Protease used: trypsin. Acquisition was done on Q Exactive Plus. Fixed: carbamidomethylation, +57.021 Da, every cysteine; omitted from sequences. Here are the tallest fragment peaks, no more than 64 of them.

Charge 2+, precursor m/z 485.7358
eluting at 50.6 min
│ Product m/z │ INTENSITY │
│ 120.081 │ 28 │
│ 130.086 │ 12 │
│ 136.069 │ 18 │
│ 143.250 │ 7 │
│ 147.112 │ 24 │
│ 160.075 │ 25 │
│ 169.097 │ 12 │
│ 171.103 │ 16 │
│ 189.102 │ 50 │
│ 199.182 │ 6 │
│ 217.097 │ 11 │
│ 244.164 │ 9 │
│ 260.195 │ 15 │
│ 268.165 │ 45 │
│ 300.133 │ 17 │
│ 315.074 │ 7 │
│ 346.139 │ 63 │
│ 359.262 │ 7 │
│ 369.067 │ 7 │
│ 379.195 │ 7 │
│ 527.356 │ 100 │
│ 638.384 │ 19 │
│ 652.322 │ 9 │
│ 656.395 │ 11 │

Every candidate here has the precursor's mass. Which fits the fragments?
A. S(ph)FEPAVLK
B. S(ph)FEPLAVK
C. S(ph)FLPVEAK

A; S(ph)FEPAVLK. Per candidate, the matched b and y ions number 6 for A, 4 for B and 3 for C.

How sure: 99%
Labelled peaks: 147.11 (y1), 260.20 (y2), 359.26 (y3), 527.36 (y5), 656.40 (y6), 315.07 (b2), 130.09 (y1-NH3), 638.38 (y6-H2O), 217.10 (b2-H3PO4), 346.14 (b3-H3PO4), 169.10 (PA internal), 268.17 (PAV internal), 120.08 (imm(F))